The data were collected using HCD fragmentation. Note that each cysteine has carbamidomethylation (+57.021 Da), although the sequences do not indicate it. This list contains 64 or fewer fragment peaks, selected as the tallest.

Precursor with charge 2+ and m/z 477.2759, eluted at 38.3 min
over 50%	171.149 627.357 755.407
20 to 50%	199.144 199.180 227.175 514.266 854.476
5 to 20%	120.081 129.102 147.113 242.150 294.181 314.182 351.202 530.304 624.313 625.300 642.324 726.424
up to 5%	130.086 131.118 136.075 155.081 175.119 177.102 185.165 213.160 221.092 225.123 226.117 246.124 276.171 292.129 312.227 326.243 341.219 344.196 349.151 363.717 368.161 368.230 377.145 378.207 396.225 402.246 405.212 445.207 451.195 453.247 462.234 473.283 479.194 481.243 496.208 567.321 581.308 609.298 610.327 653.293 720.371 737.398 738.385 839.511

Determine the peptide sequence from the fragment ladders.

Precursor m/z 477.2759, charge 2+, neutral mass 952.537 Da.

y series (read from the C-terminus; start 19.018, water plus a proton):
y1 147.113: +128.095 = K
y2 294.181: +147.068 = F
y3 351.202: +57.021 = G
y4 514.266: +163.064 = Y
y5 642.324: +128.058 = Q
y6 755.407: +113.083 = L/I
y7 854.476: +99.069 = V
Step from the final y ion to the whole peptide (MH+): 99.07 = V

b ladder, read from the N-terminal end, beginning with a proton (1.007):
b2 199.144: +198.137 = perhaps V + V
b3 312.227: +113.083 = L/I

Answer: the peptide is VVLQYGFK, with calculated mass 952.538 Da. Telling L from I takes more than these masses.

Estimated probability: 99%
Ion assignments: immonium F at 120.081, y1-H2O at 129.102, y1-NH3 at 130.086, immonium Y at 136.075, y1 at 147.113, a2 at 171.149, VL-CO internal at 185.165, b2 at 199.144, VL internal at 213.160, YG internal at 221.092, LQ internal at 242.150, y2-H2O at 276.171, QY internal at 292.129, y2 at 294.181, b3 at 312.227, VLQ internal at 341.219, QYG internal at 349.151, y3 at 351.202, YGF internal at 368.161, y6(2+) at 378.207, LQY internal at 405.212, LQYG internal at 462.234, y4 at 514.266, y5-NH3 at 625.300, y5 at 642.324, y6-NH3 at 738.385, y6 at 755.407, y7 at 854.476